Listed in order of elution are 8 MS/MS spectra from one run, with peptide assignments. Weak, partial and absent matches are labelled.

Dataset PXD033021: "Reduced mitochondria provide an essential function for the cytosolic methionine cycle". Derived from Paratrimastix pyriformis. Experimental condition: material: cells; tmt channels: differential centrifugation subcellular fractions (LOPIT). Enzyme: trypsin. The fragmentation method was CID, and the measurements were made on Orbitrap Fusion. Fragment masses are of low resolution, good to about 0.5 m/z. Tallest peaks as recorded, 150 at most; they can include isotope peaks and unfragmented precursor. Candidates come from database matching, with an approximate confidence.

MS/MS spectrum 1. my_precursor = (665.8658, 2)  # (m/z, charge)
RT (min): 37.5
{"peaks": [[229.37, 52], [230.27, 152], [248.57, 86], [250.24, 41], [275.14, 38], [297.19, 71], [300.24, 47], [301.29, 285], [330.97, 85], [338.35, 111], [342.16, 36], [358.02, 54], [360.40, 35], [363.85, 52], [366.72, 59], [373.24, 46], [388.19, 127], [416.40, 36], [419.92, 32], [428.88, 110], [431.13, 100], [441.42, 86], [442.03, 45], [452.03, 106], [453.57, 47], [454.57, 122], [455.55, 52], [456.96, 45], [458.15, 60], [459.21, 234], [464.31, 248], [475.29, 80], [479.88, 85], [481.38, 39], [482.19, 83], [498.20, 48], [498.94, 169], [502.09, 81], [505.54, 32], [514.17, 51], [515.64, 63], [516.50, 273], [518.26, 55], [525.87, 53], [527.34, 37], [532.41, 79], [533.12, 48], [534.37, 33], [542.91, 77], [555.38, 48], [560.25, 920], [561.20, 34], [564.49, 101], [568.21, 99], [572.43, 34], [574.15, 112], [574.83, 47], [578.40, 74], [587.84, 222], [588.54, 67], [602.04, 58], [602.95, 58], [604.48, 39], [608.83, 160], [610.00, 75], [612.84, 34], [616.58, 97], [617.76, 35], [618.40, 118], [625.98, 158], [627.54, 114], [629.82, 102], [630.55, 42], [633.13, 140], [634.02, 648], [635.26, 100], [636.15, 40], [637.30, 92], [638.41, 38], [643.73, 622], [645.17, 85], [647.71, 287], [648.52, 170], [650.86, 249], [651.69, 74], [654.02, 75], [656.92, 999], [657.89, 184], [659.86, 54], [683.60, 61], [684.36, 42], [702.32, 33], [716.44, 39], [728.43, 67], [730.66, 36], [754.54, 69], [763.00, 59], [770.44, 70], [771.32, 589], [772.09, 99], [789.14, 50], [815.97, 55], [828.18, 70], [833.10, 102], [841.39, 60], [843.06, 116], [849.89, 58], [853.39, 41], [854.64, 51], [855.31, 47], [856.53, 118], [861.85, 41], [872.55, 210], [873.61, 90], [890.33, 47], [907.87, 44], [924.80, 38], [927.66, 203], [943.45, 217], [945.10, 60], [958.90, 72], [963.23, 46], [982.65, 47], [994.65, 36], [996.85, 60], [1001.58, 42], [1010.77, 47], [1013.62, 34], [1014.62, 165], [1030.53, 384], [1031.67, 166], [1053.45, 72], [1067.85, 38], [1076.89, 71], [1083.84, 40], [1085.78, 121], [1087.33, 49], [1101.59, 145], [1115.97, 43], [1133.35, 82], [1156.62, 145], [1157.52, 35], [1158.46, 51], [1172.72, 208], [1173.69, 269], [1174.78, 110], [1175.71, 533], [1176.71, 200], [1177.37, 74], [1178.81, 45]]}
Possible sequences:
* [TMT6plex]-ASATPAQASAAR (99%)
Annotated peaks: b1 = 301.29; b2 = 388.19; a3 = 431.13; b3 = 459.21; y5 = 475.29; b4 = 560.25; b4 iso1 = 561.20; p-H2O++ = 656.92; b6 = 728.43; y8 = 771.32; b7 = 856.53; y9 = 872.55; y9 iso1 = 873.61; b8 = 927.66; y10 = 943.45; b9 = 1014.62; y11 = 1030.53; y11 iso1 = 1031.67; b11 = 1156.62; b11 iso1 = 1157.52

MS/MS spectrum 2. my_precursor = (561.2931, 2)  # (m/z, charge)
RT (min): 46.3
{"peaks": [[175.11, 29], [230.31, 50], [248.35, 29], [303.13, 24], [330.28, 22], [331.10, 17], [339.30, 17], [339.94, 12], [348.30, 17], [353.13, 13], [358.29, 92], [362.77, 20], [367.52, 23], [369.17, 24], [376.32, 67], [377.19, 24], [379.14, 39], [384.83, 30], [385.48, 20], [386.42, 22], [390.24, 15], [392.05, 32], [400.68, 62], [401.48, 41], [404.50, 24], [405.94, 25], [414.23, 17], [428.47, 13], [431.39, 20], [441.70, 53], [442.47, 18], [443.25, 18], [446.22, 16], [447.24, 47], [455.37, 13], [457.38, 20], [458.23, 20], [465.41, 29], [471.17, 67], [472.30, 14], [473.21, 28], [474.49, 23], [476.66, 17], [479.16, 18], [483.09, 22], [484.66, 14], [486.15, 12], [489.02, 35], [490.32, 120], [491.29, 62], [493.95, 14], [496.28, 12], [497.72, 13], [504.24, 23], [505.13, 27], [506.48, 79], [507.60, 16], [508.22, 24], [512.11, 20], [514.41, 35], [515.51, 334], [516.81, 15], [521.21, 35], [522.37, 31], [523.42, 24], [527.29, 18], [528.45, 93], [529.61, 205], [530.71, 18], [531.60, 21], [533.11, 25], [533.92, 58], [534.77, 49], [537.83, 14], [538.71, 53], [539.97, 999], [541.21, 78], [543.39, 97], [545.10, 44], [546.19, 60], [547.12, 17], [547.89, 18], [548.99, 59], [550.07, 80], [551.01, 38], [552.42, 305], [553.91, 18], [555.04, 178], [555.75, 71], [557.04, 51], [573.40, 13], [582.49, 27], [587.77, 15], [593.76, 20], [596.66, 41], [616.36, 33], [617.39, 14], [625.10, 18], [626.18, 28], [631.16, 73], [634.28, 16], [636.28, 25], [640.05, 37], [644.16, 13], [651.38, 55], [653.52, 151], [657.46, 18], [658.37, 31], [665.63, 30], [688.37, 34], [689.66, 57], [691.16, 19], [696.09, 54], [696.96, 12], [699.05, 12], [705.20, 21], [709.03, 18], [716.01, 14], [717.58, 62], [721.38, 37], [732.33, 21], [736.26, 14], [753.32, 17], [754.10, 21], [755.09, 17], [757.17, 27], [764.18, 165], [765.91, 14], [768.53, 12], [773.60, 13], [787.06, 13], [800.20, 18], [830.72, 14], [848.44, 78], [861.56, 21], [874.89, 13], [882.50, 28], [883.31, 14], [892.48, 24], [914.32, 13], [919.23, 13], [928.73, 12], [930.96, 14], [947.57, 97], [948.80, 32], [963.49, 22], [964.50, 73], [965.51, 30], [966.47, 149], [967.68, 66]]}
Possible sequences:
* [TMT6plex]-QLC[Carbamidomethyl]GC[Carbamidomethyl]VR (80%)
* anything else (20%)
Annotated peaks: y1 = 175.11; a1 = 330.28; b1 = 358.29; p-H2O++ = 552.42; y5 = 651.38; b4 = 688.37; y6 = 764.18; b5 = 848.44; b6 = 947.57

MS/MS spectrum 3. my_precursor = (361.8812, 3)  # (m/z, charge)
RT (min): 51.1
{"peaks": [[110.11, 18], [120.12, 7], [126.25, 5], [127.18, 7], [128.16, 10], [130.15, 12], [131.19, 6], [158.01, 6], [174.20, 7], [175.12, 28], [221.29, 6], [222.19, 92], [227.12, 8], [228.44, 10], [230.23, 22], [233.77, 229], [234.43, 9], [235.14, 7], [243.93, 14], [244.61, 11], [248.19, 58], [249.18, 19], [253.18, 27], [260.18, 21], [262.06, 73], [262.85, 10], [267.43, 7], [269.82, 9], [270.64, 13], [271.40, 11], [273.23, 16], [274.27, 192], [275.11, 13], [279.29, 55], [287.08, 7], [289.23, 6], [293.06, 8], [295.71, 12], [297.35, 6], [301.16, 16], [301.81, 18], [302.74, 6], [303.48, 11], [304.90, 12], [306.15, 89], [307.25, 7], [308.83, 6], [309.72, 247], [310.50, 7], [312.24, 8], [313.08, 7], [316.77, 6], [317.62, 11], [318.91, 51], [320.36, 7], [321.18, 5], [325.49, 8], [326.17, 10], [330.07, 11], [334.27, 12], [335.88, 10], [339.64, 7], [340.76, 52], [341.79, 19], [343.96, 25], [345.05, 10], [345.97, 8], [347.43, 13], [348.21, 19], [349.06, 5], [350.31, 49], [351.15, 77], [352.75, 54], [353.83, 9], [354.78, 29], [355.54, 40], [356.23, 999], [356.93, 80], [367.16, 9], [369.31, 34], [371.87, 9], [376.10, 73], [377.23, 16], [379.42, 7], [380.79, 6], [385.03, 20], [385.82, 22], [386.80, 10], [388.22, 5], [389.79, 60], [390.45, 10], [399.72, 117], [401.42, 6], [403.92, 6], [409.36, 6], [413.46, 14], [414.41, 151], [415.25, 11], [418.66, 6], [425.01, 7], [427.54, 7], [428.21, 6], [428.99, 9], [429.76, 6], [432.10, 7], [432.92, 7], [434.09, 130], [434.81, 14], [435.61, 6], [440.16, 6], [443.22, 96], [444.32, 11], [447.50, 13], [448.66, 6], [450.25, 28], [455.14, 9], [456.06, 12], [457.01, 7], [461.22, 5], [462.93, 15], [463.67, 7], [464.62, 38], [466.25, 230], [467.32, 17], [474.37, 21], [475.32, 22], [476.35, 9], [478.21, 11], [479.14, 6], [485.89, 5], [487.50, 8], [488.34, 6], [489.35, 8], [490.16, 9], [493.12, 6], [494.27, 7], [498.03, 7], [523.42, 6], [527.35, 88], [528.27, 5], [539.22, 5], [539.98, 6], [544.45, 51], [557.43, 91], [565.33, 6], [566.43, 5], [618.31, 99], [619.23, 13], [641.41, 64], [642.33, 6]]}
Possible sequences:
* [TMT6plex]-ALLNHMR (80%)
* anything else (20%)
Annotated peaks: y1 = 175.12; y3++ = 222.19; y4++ = 279.29; y2 = 306.15; p-H2O+++ = 356.23; b5++ = 389.79; b2 = 414.41; b2 iso1 = 415.25; y3 = 443.22; y3 iso1 = 444.32; b3 = 527.35; b3 iso1 = 528.27; b4 = 641.41; b4 iso1 = 642.33

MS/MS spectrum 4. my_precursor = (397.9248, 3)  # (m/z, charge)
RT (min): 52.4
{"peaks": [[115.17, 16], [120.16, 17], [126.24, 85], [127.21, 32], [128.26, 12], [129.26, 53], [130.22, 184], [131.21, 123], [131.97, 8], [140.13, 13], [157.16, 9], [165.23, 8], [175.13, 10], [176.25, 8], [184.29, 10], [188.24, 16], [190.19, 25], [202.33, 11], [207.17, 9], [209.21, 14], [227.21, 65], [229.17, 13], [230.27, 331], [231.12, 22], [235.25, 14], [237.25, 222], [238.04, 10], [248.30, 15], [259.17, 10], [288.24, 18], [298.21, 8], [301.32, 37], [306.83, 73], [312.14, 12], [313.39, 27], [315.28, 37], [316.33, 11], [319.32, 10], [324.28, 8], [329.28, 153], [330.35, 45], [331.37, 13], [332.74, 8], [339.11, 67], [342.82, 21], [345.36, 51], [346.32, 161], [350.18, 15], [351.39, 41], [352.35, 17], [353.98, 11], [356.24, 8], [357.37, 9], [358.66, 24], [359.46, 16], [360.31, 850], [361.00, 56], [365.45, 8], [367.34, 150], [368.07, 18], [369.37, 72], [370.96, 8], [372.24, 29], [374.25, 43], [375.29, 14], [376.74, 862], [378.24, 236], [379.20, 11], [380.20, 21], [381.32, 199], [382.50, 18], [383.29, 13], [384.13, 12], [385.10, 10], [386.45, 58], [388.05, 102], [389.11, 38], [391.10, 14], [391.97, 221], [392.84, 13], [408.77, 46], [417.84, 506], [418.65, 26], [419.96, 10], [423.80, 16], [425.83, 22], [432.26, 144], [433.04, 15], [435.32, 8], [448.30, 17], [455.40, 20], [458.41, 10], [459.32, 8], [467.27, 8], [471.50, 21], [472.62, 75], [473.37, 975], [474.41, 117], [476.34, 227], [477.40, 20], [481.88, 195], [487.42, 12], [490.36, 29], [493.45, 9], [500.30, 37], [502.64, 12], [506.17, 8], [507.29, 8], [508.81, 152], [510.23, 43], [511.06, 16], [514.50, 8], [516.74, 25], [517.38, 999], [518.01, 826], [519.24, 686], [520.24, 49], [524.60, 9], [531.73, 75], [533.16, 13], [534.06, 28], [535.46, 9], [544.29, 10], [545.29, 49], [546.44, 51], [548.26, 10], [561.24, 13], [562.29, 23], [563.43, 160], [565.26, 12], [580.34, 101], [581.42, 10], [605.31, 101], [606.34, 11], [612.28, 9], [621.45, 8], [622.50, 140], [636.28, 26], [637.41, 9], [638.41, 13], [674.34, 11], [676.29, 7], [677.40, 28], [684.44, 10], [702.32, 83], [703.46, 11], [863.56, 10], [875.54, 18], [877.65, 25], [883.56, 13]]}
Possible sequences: no confident match

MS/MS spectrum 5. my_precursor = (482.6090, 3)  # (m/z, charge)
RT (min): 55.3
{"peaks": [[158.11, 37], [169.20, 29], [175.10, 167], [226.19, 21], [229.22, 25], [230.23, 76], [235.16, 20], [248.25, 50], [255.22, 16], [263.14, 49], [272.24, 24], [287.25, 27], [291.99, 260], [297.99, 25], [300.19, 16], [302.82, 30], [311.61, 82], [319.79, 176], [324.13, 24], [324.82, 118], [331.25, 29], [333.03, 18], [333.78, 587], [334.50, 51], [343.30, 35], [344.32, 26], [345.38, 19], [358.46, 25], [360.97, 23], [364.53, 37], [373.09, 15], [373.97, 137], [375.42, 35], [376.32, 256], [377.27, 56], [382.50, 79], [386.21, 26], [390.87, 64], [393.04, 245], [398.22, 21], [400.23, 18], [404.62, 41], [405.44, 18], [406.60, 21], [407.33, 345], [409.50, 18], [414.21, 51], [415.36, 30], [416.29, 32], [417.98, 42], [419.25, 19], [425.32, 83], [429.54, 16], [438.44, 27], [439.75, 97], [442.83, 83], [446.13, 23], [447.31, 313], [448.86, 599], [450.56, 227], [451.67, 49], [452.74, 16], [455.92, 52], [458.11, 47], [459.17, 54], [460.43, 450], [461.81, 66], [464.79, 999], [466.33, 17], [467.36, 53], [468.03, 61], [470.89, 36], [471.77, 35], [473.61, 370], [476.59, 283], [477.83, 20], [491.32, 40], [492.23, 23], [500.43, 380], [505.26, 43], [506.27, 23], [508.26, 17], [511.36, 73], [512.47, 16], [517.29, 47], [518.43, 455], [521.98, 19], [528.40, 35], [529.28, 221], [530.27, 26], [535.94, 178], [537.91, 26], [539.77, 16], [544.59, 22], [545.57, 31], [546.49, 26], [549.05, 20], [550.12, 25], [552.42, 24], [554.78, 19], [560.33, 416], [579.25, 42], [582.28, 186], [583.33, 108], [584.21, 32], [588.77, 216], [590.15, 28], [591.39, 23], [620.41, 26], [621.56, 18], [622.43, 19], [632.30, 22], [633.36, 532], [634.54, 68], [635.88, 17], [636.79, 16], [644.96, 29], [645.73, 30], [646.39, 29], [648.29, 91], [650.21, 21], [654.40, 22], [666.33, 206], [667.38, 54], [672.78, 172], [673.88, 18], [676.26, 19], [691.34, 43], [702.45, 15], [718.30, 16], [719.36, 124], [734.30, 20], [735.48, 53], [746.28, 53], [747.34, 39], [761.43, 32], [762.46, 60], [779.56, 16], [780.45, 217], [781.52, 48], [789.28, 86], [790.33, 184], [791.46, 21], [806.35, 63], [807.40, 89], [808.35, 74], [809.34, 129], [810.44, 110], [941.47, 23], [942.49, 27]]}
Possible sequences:
* [TMT6plex]-TPTHFDAAK[TMT6plex] (90%)
Annotated peaks: b4-H2O++ = 324.82; b1 = 331.25; b4++ = 333.78; y1 = 376.32; y1 iso1 = 377.27; b5++ = 407.33; y2 = 447.31; b6++ = 464.79; p-H2O+++ = 476.59; b7++ = 500.43; y3 = 518.43; b3 = 529.28; b3 iso1 = 530.27; b8++ = 535.94; y4 = 633.36; y4 iso1 = 634.54; b4 = 666.33; b4 iso1 = 667.38; y5 = 780.45; y5 iso1 = 781.52

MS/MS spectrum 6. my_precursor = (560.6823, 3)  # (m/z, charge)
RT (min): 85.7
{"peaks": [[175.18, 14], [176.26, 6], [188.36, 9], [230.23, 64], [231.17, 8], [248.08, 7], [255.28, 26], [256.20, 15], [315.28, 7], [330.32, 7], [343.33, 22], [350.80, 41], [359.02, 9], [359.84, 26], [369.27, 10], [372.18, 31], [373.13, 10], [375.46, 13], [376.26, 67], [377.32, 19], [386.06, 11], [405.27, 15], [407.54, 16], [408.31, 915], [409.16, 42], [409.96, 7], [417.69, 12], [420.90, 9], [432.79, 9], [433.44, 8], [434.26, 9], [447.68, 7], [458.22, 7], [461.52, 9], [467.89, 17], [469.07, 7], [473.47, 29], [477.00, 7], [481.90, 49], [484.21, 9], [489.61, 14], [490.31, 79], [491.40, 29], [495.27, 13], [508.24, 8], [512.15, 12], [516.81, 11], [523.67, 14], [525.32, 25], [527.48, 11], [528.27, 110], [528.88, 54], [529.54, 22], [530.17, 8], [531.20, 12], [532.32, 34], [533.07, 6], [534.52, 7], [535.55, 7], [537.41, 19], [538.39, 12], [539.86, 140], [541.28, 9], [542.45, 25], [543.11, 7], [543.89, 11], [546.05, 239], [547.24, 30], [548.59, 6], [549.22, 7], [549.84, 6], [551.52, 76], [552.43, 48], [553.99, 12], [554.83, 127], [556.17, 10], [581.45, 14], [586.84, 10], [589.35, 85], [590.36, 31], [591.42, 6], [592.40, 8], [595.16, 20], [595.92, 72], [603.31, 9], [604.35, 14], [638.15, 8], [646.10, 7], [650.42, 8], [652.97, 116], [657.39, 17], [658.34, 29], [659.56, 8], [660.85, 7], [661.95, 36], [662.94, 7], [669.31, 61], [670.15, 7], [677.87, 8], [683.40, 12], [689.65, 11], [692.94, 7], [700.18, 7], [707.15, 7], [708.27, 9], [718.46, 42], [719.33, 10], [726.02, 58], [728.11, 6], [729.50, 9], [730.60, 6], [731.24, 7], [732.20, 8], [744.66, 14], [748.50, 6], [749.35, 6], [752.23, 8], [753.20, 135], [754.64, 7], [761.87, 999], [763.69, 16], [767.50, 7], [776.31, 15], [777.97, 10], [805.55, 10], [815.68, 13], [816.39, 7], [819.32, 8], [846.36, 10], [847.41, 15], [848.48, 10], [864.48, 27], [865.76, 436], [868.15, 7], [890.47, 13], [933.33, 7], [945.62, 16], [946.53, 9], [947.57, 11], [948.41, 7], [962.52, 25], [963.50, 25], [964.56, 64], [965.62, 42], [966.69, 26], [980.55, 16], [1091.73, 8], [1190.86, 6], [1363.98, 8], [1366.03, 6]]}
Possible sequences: none found

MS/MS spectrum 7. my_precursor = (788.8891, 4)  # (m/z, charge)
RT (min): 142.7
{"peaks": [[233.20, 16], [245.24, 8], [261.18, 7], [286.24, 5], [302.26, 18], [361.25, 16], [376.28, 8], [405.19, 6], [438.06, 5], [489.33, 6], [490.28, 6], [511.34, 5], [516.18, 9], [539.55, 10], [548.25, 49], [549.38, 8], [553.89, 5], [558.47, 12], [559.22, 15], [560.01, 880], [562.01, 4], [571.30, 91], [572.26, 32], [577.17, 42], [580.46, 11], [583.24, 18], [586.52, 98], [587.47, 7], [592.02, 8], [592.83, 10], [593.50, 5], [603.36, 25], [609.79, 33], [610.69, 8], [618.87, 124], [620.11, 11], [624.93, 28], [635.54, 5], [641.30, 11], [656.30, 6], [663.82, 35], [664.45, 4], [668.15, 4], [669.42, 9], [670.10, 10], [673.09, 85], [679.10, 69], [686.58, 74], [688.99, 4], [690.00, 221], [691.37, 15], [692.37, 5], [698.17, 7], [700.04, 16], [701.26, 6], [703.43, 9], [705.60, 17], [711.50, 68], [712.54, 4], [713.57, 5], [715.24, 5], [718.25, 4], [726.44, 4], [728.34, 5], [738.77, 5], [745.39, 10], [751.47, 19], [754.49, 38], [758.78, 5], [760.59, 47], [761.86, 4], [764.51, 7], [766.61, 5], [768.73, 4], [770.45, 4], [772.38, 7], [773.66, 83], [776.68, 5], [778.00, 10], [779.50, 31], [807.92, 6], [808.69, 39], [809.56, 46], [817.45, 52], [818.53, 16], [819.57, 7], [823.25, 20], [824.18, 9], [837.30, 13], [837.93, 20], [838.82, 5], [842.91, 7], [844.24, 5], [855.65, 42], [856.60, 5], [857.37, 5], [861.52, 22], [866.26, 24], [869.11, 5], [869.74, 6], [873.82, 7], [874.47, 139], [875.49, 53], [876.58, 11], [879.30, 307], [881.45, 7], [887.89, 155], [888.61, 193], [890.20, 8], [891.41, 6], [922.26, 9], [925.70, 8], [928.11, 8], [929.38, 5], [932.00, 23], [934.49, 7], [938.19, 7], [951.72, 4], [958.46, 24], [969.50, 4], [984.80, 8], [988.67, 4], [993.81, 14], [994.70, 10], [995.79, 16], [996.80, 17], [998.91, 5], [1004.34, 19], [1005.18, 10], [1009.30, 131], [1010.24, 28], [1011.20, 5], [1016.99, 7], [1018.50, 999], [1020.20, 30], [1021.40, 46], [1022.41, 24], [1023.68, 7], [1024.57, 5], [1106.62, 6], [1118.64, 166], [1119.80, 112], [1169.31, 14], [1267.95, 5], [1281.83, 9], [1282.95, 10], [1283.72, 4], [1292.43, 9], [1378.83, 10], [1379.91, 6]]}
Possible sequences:
* [TMT6plex]-HIVGDFAHYEFAGTPYPFGMDPIWR (99%)
Annotated peaks: y9++ = 560.01; y4 = 571.30; y4 iso1 = 572.26; b14-H2O+++ = 586.52; b15-H2O+++ = 618.87; b16-H2O+++ = 673.09; y5 = 686.58; y11++ = 690.00; b11++ = 773.66; y6 = 817.45; y6 iso1 = 818.53; y7 = 874.47; y7 iso1 = 875.49; b14-H2O++ = 879.30; b14++ = 887.89; b16-H2O++ = 1009.30; y8 = 1021.40; y8 iso1 = 1022.41; y9 = 1118.64; y9 iso1 = 1119.80

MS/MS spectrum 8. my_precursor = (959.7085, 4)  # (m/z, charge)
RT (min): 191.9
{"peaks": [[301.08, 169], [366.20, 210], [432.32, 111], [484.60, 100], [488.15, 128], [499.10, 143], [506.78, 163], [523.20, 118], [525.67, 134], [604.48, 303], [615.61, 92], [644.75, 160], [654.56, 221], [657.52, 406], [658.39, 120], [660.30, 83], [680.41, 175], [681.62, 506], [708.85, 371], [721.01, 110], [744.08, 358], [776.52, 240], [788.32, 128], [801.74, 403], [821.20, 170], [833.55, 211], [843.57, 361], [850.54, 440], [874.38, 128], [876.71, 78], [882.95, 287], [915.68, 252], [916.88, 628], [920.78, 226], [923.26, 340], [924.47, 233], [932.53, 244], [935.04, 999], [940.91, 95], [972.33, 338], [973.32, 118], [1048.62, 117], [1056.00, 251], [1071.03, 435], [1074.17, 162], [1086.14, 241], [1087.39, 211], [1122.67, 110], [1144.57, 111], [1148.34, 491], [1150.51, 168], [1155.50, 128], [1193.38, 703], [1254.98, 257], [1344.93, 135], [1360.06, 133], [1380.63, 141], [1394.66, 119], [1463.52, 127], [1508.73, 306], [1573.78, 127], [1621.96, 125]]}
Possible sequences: unassigned